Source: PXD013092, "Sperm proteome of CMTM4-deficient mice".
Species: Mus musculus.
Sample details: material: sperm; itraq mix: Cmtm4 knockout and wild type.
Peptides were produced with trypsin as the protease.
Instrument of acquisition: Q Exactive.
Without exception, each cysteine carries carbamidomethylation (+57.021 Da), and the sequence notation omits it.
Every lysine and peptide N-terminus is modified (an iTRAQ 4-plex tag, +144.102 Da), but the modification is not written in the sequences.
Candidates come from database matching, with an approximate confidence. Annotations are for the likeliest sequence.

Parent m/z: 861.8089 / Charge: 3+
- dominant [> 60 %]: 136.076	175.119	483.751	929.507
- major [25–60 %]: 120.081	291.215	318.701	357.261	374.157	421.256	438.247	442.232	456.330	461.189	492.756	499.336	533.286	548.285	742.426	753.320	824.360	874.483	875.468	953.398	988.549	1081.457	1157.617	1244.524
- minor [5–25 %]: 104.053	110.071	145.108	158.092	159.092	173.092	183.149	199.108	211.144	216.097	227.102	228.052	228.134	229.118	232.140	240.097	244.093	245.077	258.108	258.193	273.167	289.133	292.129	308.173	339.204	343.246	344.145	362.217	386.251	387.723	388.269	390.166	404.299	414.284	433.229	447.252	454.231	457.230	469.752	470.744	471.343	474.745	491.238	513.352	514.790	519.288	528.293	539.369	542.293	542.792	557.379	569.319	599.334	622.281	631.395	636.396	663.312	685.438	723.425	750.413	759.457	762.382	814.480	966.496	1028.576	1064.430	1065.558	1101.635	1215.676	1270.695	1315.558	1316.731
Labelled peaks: 175.12 y1, 548.29 y4, 663.31 y5, 762.38 y6, 875.47 y7, 988.55 y8, 1101.64 y9, 1215.68 y10, 1316.73 y11, 273.17 b1, 386.25 b2, 499.34 b3, 636.40 b4, 318.70 b4(2+), 723.43 b5, 362.22 b5(2+), 442.23 b6(2+), 492.76 b7(2+), 542.29 b8(2+), 158.09 y1-NH3, 289.13 y2-NH3, 599.33 y10-H2O(2+), 433.23 b6-H2O(2+), 966.50 b7-H2O, 483.75 b7-H2O(2+), 1065.56 b8-H2O, 533.29 b8-H2O(2+), 471.34 a3, 344.15 internal-VDE, 457.23 internal-LVDE, 104.05 immonium M, 110.07 immonium H, 145.11 tag ion, 542.79 b8(2+)+i
Assignment: QLLHSCTVIATNILLVDEIMR
Confidence: 99%
Elemental formula: C110[13C]3H195N30[15N]O33S2
Precursor mass error: +0.1 ppm
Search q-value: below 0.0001
Protein: T-complex protein 1 subunit zeta (Cct6a, P80317)
Position in protein: 503-523
Organism: Mus musculus
Observed mass: 2582.405 Da